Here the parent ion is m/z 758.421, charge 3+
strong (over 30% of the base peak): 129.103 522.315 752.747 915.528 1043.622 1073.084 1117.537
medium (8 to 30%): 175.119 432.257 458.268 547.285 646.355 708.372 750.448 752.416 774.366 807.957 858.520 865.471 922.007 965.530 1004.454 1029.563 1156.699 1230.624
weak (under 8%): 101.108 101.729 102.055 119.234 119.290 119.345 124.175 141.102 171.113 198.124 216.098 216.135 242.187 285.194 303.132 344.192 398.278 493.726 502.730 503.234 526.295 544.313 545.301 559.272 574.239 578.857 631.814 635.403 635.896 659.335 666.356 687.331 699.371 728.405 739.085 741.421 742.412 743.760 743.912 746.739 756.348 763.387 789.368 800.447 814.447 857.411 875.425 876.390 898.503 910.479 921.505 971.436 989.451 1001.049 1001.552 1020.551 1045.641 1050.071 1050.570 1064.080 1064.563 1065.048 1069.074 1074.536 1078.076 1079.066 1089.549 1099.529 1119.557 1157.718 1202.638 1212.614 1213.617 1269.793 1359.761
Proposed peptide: KSGASIDDTELIKGVLVDKER, 99%
Theoretical neutral mass: 2272.2274 Da
Share of listed intensity explained: 78%
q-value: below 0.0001
Precursor neutral mass: 2272.241 Da
Residues the ladder does not order: V15-L16, K19-E20
Peak labels: 101.11 (a1); 102.06 (immonium E); 175.12 (y1); 198.12 (b2-H2O); 216.10 (int(SGA)); 216.14 (b2); 242.19 (int(IK)); 285.19 (int(KGV)); 303.13 (int(SGAS)); 344.19 (b4); 398.28 (int(IKGV)); 432.26 (y3); 458.27 (y8++); 493.73 (b10-H2O++); 502.73 (b10++); 503.23 (b10++ isotope); 522.32 (y9++); 526.30 (b6-H2O); 544.31 (b6); 547.29 (y4); 559.27 (b11++); 578.86 (y10++); 635.40 (y11++); 646.36 (y5); 659.34 (b7); 699.37 (b14-H2O++); 708.37 (b14++); 741.42 (y6-H2O); 742.41 (y6-NH3); 750.45 (y13++); 752.42 (p-H2O+++); 752.75 (p-NH3+++); 756.35 (b8-H2O); 774.37 (b8); 807.96 (y14++); 814.45 (b16++); 857.41 (b9-H2O); 865.47 (y15++); 875.43 (b9); 898.50 (y8-NH3); 915.53 (y8); 921.51 (b18++); 922.01 (y16++); 965.53 (y17++); 1001.05 (y18++); 1001.55 (y18++ isotope); 1004.45 (b10); 1020.55 (y19-H2O++); 1029.56 (y19++); 1043.62 (y9); 1050.07 (b20++); 1050.57 (b20++ isotope); 1064.08 (y20-H2O++); 1064.56 (y20-NH3++); 1073.08 (y20++); 1089.55 (a11); 1099.53 (b11-H2O); 1117.54 (b11); 1156.70 (y10); 1212.61 (b12-H2O); 1213.62 (b12-H2O isotope); 1230.62 (b12); 1269.79 (y11)

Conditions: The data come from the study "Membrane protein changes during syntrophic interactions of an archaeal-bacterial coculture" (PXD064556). The study covers Nitratidesulfovibrio vulgaris str. Hildenborough and Methanococcus maripaludis S2. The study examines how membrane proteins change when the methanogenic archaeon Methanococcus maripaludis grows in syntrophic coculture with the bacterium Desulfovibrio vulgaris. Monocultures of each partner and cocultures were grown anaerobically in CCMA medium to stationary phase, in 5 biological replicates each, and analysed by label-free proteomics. The sample: treatment: monoculture; material: whole cells; medium: CCMA medium, anaerobic, 37 °C; time: stationary phase. The enzyme used for digestion was trypsin. For these measurements the instrument was Orbitrap Exploris 480 and fragmentation was done by HCD.